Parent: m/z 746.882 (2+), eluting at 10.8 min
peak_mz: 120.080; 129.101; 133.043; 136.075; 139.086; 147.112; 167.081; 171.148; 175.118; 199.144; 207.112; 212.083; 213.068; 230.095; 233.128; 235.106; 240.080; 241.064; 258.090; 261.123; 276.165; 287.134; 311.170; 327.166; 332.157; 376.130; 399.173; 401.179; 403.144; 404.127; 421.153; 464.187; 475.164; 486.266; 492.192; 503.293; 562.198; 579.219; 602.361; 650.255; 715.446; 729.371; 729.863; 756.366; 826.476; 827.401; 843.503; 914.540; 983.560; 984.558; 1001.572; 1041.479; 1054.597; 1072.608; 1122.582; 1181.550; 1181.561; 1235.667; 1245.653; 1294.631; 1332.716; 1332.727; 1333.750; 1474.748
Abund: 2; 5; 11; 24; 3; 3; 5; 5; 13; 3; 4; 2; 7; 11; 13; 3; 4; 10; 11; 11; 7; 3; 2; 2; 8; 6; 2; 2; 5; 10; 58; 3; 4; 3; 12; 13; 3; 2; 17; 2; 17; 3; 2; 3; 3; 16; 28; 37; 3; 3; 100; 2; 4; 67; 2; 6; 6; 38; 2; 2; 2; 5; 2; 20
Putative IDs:
1. C[Carbamidomethyl]PYASAQLVNLTR | 99%
Modified residues: carbamidomethylation on C1 | Chemical formula: C64H105N19O20S | Share of listed intensity explained: 78% | Bonds covered: 11 of 12 | Neutral mass: 1491.749 Da | Stretches of unproven order: N10-L11
Assigned peaks:
| m/z | ion |
|---|---|
| 175.118 | y1 |
| 276.165 | y2 |
| 503.293 | y4 |
| 602.361 | y5 |
| 715.446 | y6 |
| 843.503 | y7 |
| 914.540 | y8 |
| 1001.572 | y9 |
| 1072.608 | y10 |
| 1235.667 | y11 |
| 1332.727 | y12 |
| 258.090 | b2 |
| 421.153 | b3 |
| 492.192 | b4 |
| 579.219 | b5 |
| 650.255 | b6 |
| 486.266 | y4-NH3 |
| 826.476 | y7-NH3 |
| 983.560 | y9-H2O |
| 1054.597 | y10-H2O |
| 240.080 | b2-H2O |
| 403.144 | b3-H2O |
| 133.043 | a1 |
| 230.095 | a2 |
| 207.112 | int YA-CO |
| 233.128 | int PY-CO |
| 235.106 | int YA |
| 261.123 | int PY |
| 287.134 | int SAQ |
| 332.157 | int PYA |
| 136.075 | immonium Y |

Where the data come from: Protein cleavage by trypsin. The spectra were recorded on Orbitrap Fusion Lumos.